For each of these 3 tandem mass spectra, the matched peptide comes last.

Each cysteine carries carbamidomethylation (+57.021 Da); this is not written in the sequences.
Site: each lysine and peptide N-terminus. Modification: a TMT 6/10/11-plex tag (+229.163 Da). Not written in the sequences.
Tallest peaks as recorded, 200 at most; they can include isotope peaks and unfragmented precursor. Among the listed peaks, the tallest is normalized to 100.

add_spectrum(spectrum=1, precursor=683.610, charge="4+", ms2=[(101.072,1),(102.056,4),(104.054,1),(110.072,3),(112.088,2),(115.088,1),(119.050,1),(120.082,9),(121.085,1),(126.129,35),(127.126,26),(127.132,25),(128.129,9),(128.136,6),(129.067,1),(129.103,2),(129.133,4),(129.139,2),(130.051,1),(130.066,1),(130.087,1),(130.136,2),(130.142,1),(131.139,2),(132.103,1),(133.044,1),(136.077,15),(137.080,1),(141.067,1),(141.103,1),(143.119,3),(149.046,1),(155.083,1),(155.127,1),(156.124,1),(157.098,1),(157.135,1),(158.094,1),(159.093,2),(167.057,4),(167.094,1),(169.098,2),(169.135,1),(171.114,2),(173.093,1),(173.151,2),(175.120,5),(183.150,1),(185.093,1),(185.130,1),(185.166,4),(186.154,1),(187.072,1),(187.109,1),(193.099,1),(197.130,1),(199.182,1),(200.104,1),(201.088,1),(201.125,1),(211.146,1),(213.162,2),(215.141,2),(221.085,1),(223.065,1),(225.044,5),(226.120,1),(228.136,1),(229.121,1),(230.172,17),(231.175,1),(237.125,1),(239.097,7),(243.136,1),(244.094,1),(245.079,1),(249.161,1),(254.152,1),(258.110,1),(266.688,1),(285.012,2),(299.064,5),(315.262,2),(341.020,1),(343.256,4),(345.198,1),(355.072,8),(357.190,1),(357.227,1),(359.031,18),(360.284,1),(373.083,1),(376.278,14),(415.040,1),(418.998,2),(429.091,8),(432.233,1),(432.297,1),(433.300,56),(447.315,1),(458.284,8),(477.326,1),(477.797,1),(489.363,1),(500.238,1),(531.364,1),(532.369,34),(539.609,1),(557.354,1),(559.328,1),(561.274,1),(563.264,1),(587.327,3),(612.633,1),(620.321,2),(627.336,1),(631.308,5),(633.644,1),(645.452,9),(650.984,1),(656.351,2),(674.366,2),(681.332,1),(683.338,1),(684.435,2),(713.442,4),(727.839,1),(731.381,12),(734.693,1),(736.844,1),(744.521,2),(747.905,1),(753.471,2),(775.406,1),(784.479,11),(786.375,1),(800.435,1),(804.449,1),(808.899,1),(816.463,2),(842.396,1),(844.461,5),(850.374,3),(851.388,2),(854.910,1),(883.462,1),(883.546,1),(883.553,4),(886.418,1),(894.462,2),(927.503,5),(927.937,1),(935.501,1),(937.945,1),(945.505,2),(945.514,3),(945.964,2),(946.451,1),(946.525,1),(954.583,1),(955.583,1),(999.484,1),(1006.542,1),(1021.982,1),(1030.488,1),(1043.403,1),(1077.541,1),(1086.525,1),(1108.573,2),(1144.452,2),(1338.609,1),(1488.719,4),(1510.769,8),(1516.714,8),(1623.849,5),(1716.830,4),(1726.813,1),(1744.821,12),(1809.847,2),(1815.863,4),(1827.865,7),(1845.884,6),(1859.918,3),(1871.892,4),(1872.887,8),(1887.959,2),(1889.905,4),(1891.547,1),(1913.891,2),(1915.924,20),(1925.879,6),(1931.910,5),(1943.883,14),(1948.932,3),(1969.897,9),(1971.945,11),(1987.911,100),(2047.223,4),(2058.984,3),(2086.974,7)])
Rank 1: LDESGITYIGAEVEAGDVLVGK + a potassium ion in place of a proton (+37.956 Da) (site open)
Probability correct: 90%
Next best: none
Labelled peaks: 101.072 -> int(GA-28); 102.056 -> E immonium; 126.129 -> tag reporter; 127.126 -> tag reporter; 127.132 -> tag reporter; 128.129 -> tag reporter; 128.136 -> tag reporter; 129.067 -> int(GA); 129.103 -> int(VG-28); 129.133 -> tag reporter; 129.139 -> tag reporter; 130.136 -> tag reporter; 130.142 -> tag reporter; 131.139 -> tag reporter; 136.077 -> Y immonium; 137.080 -> Y immonium isotope; 143.119 -> int(GI-28); 157.098 -> int(VG); 171.114 -> int(GI); 173.093 -> int(EA-28); 185.166 -> int(VL-28); 197.130 -> int(IT-18); 201.088 -> int(EA); 201.125 -> int(VE-28); 213.162 -> int(VL); 215.141 -> int(IT); 229.121 -> int(VE); 230.172 -> cleaved tag; 231.175 -> cleaved tag isotope; 244.094 -> int(AGD); 245.079 -> int(DE); 258.110 -> int(EAG); 266.688 -> y3^2+; 315.262 -> a1; 343.256 -> b1; 376.278 -> y1; 433.300 -> y2; 458.284 -> b2; 532.369 -> y3; 559.328 -> a3; 587.327 -> b3; 645.452 -> y4; 656.351 -> b4-18; 674.366 -> b4; 731.381 -> b5; 744.521 -> y5; 816.463 -> a6; 844.461 -> b6; 927.503 -> b7-18; 935.501 -> y16-18^2+; 945.505 -> b7; 1108.573 -> b8; 1488.719 -> a12; 1510.769 -> y13; 1516.714 -> b12; 1623.849 -> y14; 1716.830 -> a14; 1726.813 -> b14-18; 1744.821 -> b14; 1815.863 -> b15; 1872.887 -> b16; 1887.959 -> y16; 1969.897 -> b17-18; 1987.911 -> b17; 2058.984 -> a18; 2086.974 -> b18

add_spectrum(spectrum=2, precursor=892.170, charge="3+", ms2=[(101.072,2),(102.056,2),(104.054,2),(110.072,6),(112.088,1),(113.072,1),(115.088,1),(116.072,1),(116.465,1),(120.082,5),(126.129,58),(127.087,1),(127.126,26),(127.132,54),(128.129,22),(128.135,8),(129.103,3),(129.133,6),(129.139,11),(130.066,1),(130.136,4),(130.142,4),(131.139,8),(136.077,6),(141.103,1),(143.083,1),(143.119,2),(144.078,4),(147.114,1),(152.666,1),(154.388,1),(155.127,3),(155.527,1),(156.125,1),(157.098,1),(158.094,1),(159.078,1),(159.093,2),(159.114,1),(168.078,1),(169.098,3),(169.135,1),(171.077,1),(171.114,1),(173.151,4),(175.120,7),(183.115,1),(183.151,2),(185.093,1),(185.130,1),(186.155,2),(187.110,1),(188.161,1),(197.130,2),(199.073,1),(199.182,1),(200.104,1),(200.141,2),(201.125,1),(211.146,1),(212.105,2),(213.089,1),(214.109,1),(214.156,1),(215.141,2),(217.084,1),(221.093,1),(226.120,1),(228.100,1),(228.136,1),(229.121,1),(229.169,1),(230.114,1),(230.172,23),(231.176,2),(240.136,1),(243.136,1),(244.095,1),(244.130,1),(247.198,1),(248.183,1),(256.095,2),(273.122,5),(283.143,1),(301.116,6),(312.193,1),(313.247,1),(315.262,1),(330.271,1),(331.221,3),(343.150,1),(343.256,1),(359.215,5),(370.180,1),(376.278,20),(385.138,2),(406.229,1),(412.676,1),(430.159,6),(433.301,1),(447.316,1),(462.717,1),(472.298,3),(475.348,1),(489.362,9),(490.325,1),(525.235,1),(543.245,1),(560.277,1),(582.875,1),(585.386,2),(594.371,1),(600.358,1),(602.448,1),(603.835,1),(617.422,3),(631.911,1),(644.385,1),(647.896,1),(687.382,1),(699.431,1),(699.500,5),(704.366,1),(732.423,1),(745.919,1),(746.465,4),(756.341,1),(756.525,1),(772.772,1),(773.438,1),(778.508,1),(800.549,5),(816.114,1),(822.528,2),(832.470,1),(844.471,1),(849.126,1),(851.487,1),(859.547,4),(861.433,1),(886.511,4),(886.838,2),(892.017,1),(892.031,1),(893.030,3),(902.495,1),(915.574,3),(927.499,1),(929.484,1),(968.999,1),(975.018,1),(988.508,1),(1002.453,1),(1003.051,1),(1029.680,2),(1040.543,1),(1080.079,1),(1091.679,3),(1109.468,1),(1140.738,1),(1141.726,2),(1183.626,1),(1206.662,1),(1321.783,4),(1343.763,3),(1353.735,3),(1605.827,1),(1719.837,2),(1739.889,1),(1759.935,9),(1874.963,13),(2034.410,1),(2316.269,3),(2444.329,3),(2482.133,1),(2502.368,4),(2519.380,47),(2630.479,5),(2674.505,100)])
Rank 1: ELLSKYEFPGDDTPIIK, carrying a sodium ion in place of a proton (+21.982 Da) at an undetermined site
Probability correct: 90%
Next best: none
Labelled peaks: 102.056 -> E immonium; 120.082 -> F immonium; 126.129 -> tag reporter; 127.126 -> tag reporter; 127.132 -> tag reporter; 128.129 -> tag reporter; 128.135 -> tag reporter; 129.133 -> tag reporter; 129.139 -> tag reporter; 130.136 -> tag reporter; 130.142 -> tag reporter; 131.139 -> tag reporter; 136.077 -> Y immonium; 230.172 -> cleaved tag; 231.176 -> cleaved tag isotope; 312.193 -> int(TPI); 331.221 -> a1; 359.215 -> b1; 376.278 -> y1; 472.298 -> b2; 489.362 -> y2; 585.386 -> b3; 602.448 -> y3; 603.835 -> y9^2+; 699.500 -> y4; 772.772 -> y16^3+; 800.549 -> y5; 915.574 -> y6; 988.508 -> b13^2+; 1029.680 -> b5; 1206.662 -> y9; 1321.783 -> b7; 1353.735 -> y10; 1759.935 -> b11; 1874.963 -> b12; 2674.505 -> p

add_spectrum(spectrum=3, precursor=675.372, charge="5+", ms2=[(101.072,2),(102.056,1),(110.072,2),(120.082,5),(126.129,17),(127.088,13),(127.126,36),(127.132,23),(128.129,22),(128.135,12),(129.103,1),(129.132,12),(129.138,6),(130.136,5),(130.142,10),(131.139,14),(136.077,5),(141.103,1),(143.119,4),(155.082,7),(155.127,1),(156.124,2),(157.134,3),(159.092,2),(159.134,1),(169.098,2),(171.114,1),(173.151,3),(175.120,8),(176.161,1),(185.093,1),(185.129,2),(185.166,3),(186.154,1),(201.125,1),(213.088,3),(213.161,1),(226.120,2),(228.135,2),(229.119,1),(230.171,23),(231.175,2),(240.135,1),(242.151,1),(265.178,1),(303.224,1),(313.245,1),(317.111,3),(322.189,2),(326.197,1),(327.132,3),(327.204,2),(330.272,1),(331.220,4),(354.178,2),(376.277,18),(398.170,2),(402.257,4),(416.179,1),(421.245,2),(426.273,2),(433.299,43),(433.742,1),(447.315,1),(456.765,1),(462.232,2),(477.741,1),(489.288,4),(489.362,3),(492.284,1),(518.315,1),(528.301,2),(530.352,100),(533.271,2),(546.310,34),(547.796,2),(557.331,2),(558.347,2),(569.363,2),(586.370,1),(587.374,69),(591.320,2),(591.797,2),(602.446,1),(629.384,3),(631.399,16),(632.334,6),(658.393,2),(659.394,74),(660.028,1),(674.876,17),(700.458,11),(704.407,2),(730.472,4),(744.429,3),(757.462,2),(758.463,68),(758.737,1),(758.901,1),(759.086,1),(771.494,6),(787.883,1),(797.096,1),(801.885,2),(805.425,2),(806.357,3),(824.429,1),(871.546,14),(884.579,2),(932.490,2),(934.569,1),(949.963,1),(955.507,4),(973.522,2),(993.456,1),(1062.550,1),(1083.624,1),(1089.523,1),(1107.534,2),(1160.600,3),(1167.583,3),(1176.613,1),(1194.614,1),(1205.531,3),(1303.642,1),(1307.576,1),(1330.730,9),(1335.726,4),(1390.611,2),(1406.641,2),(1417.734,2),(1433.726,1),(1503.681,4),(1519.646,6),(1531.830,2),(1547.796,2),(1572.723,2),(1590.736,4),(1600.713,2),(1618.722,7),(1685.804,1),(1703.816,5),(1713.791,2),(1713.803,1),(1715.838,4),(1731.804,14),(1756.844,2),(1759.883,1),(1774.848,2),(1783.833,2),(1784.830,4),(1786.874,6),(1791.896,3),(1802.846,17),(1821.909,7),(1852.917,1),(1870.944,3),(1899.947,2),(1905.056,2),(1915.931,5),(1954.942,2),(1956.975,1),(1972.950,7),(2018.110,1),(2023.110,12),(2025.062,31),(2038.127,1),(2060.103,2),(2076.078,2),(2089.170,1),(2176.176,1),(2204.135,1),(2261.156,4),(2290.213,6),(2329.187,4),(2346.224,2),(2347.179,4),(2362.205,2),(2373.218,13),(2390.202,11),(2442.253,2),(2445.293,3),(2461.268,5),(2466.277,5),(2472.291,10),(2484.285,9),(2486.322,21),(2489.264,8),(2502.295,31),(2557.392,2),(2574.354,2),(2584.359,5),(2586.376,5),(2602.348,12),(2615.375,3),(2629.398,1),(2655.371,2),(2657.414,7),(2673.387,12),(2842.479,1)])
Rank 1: TASGIVIPDNAAEKPDQGEVLAIGPGK with a calcium ion in place of two protons (+37.947 Da); the site is not settled
Probability correct: 90%
Next best: none
Labelled peaks: 101.072 -> Q immonium; 102.056 -> E immonium; 126.129 -> tag reporter; 127.088 -> int(GP-28); 127.126 -> tag reporter; 127.132 -> tag reporter; 128.129 -> tag reporter; 128.135 -> tag reporter; 129.132 -> tag reporter; 129.138 -> tag reporter; 130.136 -> tag reporter; 130.142 -> tag reporter; 131.139 -> tag reporter; 143.119 -> int(GI-28); 155.082 -> int(GP); 157.134 -> int(LA-28); 171.114 -> int(GI); 185.093 -> int(PD-28); 185.129 -> int(LA); 185.166 -> int(IV-28); 201.125 -> int(EV-28); 213.088 -> int(PD); 213.161 -> int(IV); 229.119 -> int(EV); 230.171 -> cleaved tag; 231.175 -> cleaved tag isotope; 242.151 -> int(AIG); 303.224 -> a1; 327.132 -> int(PDN); 331.220 -> b1; 376.277 -> y1; 398.170 -> int(PDNA); 402.257 -> b2; 433.299 -> y2; 489.288 -> b3; 518.315 -> a4; 528.301 -> b4-18; 530.352 -> y3; 546.310 -> b4; 558.347 -> int(AEK); 569.363 -> y4-18; 587.374 -> y4; 629.384 -> int(AAEK); 631.399 -> a5; 659.394 -> b5; 700.458 -> y5; 730.472 -> a6; 758.463 -> b6; 771.494 -> y6; 871.546 -> b7; 884.579 -> y7; 1083.624 -> b9; 1194.614 -> y19-17^2+; 1433.726 -> y12-17; 1547.796 -> y13; 1905.056 -> y14; 2076.078 -> b16; 2176.176 -> y17; 2204.135 -> b17; 2261.156 -> b18; 2290.213 -> y18; 2362.205 -> a19; 2390.202 -> b19; 2461.268 -> a20; 2484.285 -> y20-18; 2489.264 -> b20; 2502.295 -> y20; 2574.354 -> a21; 2584.359 -> b21-18; 2602.348 -> b21; 2615.375 -> y21; 2655.371 -> b22-18; 2673.387 -> b22

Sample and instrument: The sample is from Cupriavidus necator H16. The enzyme used for digestion was trypsin. Acquisition instrument: Q Exactive. Fragment m/z values are singly charged equivalents where a charge could be assigned, and as recorded otherwise.